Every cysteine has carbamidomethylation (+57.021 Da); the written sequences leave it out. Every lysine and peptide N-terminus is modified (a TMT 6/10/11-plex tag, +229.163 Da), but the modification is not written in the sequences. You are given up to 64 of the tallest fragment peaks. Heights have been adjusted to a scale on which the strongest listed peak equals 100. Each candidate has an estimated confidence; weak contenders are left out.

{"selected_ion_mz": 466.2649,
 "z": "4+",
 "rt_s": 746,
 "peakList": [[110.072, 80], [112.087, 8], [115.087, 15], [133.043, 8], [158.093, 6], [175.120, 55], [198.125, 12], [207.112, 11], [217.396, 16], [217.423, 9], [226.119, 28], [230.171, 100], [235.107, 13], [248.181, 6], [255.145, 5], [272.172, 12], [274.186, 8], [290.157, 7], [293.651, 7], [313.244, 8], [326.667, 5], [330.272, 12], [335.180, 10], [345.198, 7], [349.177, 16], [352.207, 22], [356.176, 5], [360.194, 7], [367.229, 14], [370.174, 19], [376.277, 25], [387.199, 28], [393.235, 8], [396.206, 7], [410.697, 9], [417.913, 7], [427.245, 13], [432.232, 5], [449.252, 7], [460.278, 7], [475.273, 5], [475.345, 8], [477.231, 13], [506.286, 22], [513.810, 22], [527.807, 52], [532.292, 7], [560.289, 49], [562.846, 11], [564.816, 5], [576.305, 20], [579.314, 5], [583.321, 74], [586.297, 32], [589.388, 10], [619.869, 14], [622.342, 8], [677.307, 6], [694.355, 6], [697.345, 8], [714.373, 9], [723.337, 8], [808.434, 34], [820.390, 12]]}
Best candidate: DSQHKPQPVPDR
Est. probability: 99%
Molecular formula: C75[13C]8H134N22[15N]2O24 | Share of listed intensity explained: 58% | Bonds covered: 8 of 11 | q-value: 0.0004 | Protein match: RNA helicase (Rig1, A0A8I6GKW7) | Taxon: Rattus norvegicus | Precursor neutral mass: 1861.030 Da | Residues the ladder does not order: P6-Q7, P8-V9, P10-D11
Annotated peaks: imm. H at 110.072 | imm. R-NH3 at 112.087 | y1-NH3 at 158.093 | y1 at 175.120 | internal PQ-CO at 198.125 | internal PQ at 226.119 | whole tag at 230.171 | b1 at 345.198 | b4 2+ at 349.177 | b5 3+ at 352.207 | y3-NH3 at 370.174 | y3 at 387.199 | y7-NH3 2+ at 396.206 | b7 3+ at 427.245 | b2 at 432.232 | b5 2+ at 527.807 | a3 at 532.292 | b3 at 560.289 | y5 at 583.321 | y6-NH3 at 694.355 | b4 at 697.345 | y7 at 808.434

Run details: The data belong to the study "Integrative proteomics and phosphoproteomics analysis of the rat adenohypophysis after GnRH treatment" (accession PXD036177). Taxon: Rattus norvegicus. Sample conditions: material: adenohypophysis; multiplexed conditions: negative control and GnRH (gonadorelin) treated. Proteins were proteolysed with trypsin. Instrument = Q Exactive HF; fragmentation = HCD.